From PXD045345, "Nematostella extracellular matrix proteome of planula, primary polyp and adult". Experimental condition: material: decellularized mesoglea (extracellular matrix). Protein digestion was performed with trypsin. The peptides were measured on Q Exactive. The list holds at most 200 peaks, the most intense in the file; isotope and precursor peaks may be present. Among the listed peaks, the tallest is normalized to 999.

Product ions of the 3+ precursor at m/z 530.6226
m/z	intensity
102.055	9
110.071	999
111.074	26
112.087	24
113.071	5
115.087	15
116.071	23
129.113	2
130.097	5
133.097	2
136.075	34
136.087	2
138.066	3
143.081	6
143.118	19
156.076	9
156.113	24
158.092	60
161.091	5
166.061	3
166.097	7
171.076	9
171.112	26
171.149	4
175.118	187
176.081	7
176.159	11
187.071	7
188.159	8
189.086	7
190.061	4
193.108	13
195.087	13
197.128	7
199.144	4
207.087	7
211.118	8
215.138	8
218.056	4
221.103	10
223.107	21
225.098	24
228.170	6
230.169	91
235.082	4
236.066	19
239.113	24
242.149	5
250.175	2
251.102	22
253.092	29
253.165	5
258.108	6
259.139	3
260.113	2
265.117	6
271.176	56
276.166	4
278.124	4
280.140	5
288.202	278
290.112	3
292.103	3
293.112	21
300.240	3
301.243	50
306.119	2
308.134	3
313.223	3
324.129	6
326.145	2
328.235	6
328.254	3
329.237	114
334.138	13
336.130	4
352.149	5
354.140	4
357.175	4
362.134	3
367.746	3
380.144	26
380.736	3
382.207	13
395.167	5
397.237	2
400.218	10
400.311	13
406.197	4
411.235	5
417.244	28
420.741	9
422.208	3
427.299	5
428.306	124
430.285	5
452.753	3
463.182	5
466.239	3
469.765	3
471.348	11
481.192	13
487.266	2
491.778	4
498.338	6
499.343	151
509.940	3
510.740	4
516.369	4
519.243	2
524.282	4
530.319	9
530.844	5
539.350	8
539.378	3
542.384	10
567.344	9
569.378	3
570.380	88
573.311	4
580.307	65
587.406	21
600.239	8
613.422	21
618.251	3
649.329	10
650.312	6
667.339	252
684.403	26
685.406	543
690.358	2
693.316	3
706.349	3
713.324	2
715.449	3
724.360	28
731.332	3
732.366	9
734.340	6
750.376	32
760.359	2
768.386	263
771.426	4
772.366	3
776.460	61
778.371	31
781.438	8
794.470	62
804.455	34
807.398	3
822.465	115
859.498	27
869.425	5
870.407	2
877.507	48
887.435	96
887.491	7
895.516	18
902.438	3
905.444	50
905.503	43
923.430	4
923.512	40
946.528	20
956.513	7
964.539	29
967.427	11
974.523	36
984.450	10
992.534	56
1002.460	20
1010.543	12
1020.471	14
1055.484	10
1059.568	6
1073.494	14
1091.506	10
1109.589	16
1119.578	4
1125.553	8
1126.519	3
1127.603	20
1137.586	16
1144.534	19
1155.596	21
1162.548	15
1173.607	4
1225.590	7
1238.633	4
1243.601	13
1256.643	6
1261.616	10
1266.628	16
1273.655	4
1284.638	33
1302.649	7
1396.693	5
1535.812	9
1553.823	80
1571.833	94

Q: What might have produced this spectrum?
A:
1. (tmt)-VVAADHTSYELR, firm, 99%

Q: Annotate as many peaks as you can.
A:
102.055	immonium E
110.071	immonium H
111.074	immonium H isotope
112.087	immonium R-NH3
115.087	int(AA-CO)
129.113	immonium R
136.075	immonium Y
143.081	int(AA)
143.118	int(VA-CO)
158.092	y1-NH3
161.091	int(TS-CO)
171.076	int(TS-H2O)
171.112	int(VA)
175.118	y1
187.071	int(AD)
189.086	int(TS)
211.118	int(HT-CO)
221.103	int(HT-H2O)
223.107	int(SY-CO)
225.098	int(DH-CO)
230.169	whole tag
239.113	int(HT)
242.149	int(VAA)
251.102	int(SY)
253.092	int(DH)
258.108	int(AAD)
265.117	int(YE-CO)
271.176	y2-NH3
288.202	y2
293.112	int(YE)
301.243	a1
308.134	int(HTS-H2O)
324.129	int(ADH)
326.145	int(HTS)
329.237	b1
334.138	int(TSY-H2O)
336.130	int(DHT-H2O)
352.149	int(TSY)
354.140	int(DHT)
357.175	int(VAAD)
362.134	int(SYE-H2O)
380.144	int(SYE)
395.167	int(AADH)
400.218	y3-NH3
400.311	a2
406.197	int(YEL)
417.244	y3
428.306	b2
471.348	a3
481.192	int(TSYE)
499.343	b3
510.740	y8 2+
542.384	a4
570.380	b4
580.307	y4
649.329	y5-H2O
650.312	y5-NH3
667.339	y5
685.406	b5
750.376	y6-H2O
768.386	y6
794.470	a6
804.455	b6-H2O
822.465	b6
887.435	y7-H2O
895.516	a7
905.444	y7
905.503	b7-H2O
923.512	b7
992.534	b8-H2O
1002.460	y8-H2O
1010.543	b8
1020.471	y8
1073.494	y9-H2O
1091.506	y9
1144.534	y10-H2O
1155.596	b9-H2O
1162.548	y10
1173.607	b9
1243.601	y11-H2O
1261.616	y11
1284.638	b10-H2O
1302.649	b10